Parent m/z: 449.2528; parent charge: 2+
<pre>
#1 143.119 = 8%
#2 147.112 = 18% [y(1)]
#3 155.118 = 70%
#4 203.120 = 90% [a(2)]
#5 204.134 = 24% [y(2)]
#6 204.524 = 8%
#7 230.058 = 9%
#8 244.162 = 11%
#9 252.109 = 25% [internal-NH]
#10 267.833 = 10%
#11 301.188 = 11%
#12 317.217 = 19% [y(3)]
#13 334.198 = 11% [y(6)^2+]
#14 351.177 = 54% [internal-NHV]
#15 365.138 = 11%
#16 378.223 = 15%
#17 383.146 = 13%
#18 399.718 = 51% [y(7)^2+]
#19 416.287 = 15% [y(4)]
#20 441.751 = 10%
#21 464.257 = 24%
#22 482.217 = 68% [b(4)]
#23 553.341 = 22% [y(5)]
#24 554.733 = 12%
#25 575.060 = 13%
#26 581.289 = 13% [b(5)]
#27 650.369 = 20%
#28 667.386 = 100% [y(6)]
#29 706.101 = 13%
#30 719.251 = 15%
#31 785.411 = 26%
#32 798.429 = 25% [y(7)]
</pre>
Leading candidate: VMNHVLGK (99%)
Modified residues: none; Calculated mass: 896.4902 Da; Share of listed intensity explained: 64%; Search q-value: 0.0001; From protein: Villin-1 (VIL1, P09327); Peptide ends: one end was not made by the enzyme; Order not shown by the fragments: none

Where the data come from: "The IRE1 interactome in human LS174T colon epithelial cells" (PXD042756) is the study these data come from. The sample was sourced from Homo sapiens. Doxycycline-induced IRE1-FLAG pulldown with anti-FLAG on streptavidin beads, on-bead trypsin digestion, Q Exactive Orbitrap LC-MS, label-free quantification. The protease here was trypsin. Run on Q Exactive. Fragments with a clear isotope pattern were recalculated as singly charged ions.